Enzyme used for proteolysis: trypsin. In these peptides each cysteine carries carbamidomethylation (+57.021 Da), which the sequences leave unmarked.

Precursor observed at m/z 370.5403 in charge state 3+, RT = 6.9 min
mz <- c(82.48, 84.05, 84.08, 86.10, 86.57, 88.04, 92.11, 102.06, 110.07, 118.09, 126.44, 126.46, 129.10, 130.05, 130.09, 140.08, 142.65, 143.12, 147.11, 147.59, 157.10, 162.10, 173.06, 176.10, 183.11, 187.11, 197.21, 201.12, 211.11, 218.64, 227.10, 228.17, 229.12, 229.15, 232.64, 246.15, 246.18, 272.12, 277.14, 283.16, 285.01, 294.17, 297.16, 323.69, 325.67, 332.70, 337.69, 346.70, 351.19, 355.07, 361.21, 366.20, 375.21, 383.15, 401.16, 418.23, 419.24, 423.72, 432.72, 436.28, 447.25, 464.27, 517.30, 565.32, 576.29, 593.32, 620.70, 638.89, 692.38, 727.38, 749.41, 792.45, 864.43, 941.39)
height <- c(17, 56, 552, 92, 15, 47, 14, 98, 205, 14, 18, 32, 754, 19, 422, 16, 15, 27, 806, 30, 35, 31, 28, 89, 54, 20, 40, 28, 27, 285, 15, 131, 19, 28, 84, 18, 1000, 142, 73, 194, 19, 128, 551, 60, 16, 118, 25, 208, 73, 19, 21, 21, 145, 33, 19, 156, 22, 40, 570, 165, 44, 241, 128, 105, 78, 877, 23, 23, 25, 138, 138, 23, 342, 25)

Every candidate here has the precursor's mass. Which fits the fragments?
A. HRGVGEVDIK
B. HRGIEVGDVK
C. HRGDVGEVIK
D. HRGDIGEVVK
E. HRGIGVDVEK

B - HRGIEVGDVK. Per candidate, the matched b and y ions number 5 for A, 19 for B, 5 for C, 8 for D and 7 for E.

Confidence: 99%
Peak annotations:
147.11,y(1)
246.18,y(2)
361.21,y(3)
418.23,y(4)
517.30,y(5)
294.17,b(2)
147.59,b(2) 2+
351.19,b(3)
176.10,b(3) 2+
464.27,b(4)
232.64,b(4) 2+
593.32,b(5)
297.16,b(5) 2+
692.38,b(6)
346.70,b(6) 2+
749.41,b(7)
375.21,b(7) 2+
864.43,b(8)
432.72,b(8) 2+
129.10,y(1)-H2O
130.09,y(1)-NH3
228.17,y(2)-H2O
229.15,y(2)-NH3
277.14,b(2)-NH3
447.25,b(4)-NH3
576.29,b(5)-NH3
337.69,b(6)-H2O 2+
366.20,b(7)-H2O 2+
423.72,b(8)-H2O 2+
436.28,a(4)
565.32,a(5)
157.10,VG internal
173.06,GD internal
201.12,EV-CO internal
211.11,EV-H2O internal
229.12,EV internal
272.12,VGD internal
84.05,E-H2O immonium
84.08,K-NH3 immonium
86.10,L/I immonium
88.04,D immonium
102.06,E immonium
110.07,H immonium